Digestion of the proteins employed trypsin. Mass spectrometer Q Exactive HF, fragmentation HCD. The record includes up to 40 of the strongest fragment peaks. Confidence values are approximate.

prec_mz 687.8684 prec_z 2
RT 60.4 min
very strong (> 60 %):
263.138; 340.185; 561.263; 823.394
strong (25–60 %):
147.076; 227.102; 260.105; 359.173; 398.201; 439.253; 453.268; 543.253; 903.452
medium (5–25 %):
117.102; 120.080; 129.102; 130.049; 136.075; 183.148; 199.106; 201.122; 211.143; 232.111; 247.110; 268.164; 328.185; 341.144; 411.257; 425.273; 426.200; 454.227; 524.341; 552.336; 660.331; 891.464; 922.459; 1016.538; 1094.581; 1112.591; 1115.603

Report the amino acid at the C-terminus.
It is phenylalanine (F).

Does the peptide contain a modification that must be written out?
No modification to report.

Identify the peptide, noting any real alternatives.
LPEIVPGDKYPF [confident]

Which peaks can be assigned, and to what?
263.14 [y2+], 426.20 [y3+], 823.39 [y7+], 922.46 [y8+], 211.14 [b2+], 340.19 [b3+], 453.27 [b4+], 552.34 [b5+], 1112.59 [b10+], 1094.58 [b10-H2O+], 183.15 [a2+], 425.27 [a4+], 524.34 [a5+], 398.20 [int PGDK], 439.25 [int PEIV], 561.26 [int PGDKY], 120.08 [F immonium], 136.08 [Y immonium]

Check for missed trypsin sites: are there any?
1: after K9.

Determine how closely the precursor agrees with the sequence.
The calculated m/z comes out at 687.8688, for an error of -0.6 ppm.

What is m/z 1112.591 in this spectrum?
At m/z 1112.591 the ion is b10+, which denotes the first 10 residues (LPEIVPGDKY), charge 1+.